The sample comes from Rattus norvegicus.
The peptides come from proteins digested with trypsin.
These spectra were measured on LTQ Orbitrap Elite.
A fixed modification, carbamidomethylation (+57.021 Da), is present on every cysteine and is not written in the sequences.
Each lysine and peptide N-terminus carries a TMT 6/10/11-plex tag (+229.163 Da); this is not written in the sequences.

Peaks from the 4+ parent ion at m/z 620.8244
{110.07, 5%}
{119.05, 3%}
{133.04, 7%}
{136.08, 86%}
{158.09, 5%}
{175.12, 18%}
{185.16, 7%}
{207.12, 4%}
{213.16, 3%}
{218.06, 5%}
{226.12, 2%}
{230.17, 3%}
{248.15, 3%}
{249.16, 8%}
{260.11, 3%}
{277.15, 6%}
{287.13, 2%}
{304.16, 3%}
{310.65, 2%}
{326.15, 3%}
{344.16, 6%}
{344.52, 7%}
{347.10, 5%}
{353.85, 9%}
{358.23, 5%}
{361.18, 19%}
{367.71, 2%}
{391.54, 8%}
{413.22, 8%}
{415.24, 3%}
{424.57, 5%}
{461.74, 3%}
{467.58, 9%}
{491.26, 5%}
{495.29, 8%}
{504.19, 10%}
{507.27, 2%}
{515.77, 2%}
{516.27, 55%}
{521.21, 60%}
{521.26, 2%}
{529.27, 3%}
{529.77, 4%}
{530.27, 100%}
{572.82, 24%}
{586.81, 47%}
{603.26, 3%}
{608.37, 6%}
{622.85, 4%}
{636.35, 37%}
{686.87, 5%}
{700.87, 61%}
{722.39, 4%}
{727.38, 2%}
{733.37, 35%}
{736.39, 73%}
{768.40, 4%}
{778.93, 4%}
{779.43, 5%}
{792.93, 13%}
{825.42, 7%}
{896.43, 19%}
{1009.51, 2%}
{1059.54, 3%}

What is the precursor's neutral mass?
M = (m/z − 1.00728) × 4 = 2479.268 Da.

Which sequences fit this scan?
QHLCGPHLVEALYLVCGER - firm, 99%

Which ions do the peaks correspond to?
110.07 [immonium H], 133.04 [immonium C(cam)], 136.08 [immonium Y], 158.09 [y1-NH3], 175.12 [y1], 185.16 [internal LV-CO], 213.16 [internal LV], 218.06 [internal CG], 230.17 [cleaved tag], 248.15 [b2^2+], 249.16 [internal LY-CO], 260.11 [internal VC], 277.15 [internal LY], 287.13 [y2-NH3], 304.16 [y2], 310.65 [y5^2+], 344.16 [y3-NH3], 347.10 [internal CGE], 353.85 [b7^3+], 358.23 [b1], 361.18 [y3], 391.54 [b8^3+], 413.22 [b5^2+], 424.57 [b9^3+], 461.74 [b6^2+], 467.58 [b10^3+], 491.26 [b11^3+], 495.29 [b2], 504.19 [y4-NH3], 521.21 [y4], 521.26 [b7-H2O^2+], 530.27 [b7^2+], 586.81 [b8^2+], 603.26 [y5-NH3], 608.37 [b3], 636.35 [b9^2+], 700.87 [b10^2+], 727.38 [b11-H2O^2+], 733.37 [y6], 736.39 [b11^2+], 768.40 [b4], 792.93 [b12^2+], 825.42 [b5], 896.43 [y7], 1009.51 [y8], 1059.54 [b7]